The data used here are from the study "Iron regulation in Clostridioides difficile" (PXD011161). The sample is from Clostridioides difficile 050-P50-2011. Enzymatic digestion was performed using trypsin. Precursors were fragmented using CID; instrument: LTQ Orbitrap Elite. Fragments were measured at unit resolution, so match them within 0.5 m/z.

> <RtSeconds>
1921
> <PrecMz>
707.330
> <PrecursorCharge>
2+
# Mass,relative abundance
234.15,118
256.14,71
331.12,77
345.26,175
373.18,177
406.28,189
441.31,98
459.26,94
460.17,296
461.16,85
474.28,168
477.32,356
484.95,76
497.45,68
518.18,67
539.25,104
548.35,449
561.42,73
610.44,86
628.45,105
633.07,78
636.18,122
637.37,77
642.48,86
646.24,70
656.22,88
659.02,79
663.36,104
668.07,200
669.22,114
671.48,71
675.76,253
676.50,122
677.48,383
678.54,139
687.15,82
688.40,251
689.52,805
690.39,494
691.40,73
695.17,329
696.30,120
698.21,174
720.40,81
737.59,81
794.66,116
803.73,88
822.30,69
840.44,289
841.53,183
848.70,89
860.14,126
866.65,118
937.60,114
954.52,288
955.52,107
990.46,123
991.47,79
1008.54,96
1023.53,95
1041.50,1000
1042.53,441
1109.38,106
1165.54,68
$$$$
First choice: GTDVSNYEAATGTK
Certainty: 99%
Elemental formula: C58H92N16O25
Cleavages seen: 9 of 13
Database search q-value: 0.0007
Source protein: Serine protease, HrtA family (degQ, A0AAX3GZH4)
Residues: 273-286
Species: Clostridioides difficile
Observed mass: 1412.645 Da
Residues whose order the peaks leave open: G1-T2, D3-V4, G12-K14
Fragment assignments: 406.28 -> y(4)+ | 477.32 -> y(5)+ | 548.35 -> y(6)+ | 677.48 -> y(7)+ | 840.44 -> y(8)+ | 954.52 -> y(9)+ | 1041.50 -> y(10)+ | 628.45 -> y(12)++ | 373.18 -> b(4)+ | 460.17 -> b(5)+ | 1008.54 -> b(10)+ | 1109.38 -> b(11)+ | 459.26 -> y(5)-H2O+ | 822.30 -> y(8)-H2O+ | 1023.53 -> y(10)-H2O+ | 256.14 -> b(3)-H2O+ | 720.40 -> b(7)-NH3+ | 990.46 -> b(10)-H2O+ | 345.26 -> a(4)+ | 461.16 -> b(5)+ iso1 | 678.54 -> y(7)+ iso1 | 841.53 -> y(8)+ iso1 | 955.52 -> y(9)+ iso1 | 1042.53 -> y(10)+ iso1